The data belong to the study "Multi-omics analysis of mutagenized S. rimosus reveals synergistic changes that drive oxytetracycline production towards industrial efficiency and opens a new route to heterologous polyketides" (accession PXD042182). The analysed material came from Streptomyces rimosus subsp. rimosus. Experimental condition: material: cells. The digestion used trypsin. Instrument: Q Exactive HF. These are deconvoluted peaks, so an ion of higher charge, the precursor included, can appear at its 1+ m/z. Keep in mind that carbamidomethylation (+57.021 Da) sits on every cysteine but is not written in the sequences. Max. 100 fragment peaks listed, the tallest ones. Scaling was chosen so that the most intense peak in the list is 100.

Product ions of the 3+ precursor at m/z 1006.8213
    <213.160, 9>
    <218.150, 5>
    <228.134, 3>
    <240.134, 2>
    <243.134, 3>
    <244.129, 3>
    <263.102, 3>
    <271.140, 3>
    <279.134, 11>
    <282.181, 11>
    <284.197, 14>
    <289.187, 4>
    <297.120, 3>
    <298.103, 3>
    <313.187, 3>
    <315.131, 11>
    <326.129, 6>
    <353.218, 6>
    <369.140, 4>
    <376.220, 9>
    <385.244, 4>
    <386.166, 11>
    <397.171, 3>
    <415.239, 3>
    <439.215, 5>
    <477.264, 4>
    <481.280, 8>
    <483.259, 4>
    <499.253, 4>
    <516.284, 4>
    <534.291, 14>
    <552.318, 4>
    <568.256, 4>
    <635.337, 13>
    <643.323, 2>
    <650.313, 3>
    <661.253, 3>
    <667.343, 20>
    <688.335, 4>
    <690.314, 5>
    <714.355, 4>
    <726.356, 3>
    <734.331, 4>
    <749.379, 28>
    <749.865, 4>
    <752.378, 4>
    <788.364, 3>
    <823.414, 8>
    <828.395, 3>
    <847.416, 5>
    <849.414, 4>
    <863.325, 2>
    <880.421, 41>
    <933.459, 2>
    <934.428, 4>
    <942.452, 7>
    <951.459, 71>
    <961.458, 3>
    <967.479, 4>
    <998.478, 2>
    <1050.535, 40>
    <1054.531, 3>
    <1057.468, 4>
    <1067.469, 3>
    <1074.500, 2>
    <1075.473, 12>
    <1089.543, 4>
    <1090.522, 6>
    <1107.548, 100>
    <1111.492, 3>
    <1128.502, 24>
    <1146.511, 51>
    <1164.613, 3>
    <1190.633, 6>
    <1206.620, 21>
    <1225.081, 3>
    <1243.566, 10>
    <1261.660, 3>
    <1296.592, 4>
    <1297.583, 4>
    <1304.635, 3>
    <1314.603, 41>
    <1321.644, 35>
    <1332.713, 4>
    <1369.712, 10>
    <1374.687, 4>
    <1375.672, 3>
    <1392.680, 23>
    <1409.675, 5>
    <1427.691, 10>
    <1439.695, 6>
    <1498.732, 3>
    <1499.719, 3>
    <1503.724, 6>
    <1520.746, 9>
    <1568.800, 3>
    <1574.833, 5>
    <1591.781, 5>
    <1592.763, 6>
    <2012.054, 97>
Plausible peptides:
#1 LVAMTGDGTNDAPALAQADVGVAMNTGTSAAK	0.99
PTMs: none
Formula: C124H208N36O47S2
Calculated monoisotopic mass: 3017.4434 Da
Error: -0.4 ppm
Share of listed intensity explained: 69%
Cleavages seen: 25 of 31
Matched peaks: {"b2": 213.160, "y2": 218.150, "int(GVA)": 228.134, "int(APA)": 240.134, "int(AQA)": 271.140, "int(PAL)": 282.181, "b3": 284.197, "y3": 289.187, "int(LAQ)": 313.187, "int(QAD)": 315.131, "int(APAL)": 353.218, "y4": 376.220, "int(AQAD)": 386.166, "b4": 415.239, "y5": 477.264, "int(PALAQ)": 481.280, "b5": 516.284, "y6": 534.291, "int(PALAQA)": 552.318, "y7": 635.337, "b7": 688.335, "y8": 749.379, "b9-H2O": 828.395, "y9": 880.421, "y10-NH3": 934.428, "y10": 951.459, "y11": 1050.535, "b11-H2O": 1057.468, "b11": 1075.473, "y12-H2O": 1089.543, "y12-NH3": 1090.522, "y12": 1107.548, "b12-H2O": 1128.502, "b12": 1146.511, "y13": 1206.620, "b13": 1243.566, "b14-H2O": 1296.592, "b14-NH3": 1297.583, "b14": 1314.603, "y14": 1321.644, "y15": 1392.680, "b15-H2O": 1409.675, "b15": 1427.691, "b16": 1498.732, "y16-NH3": 1503.724, "y16": 1520.746, "y17": 1591.781}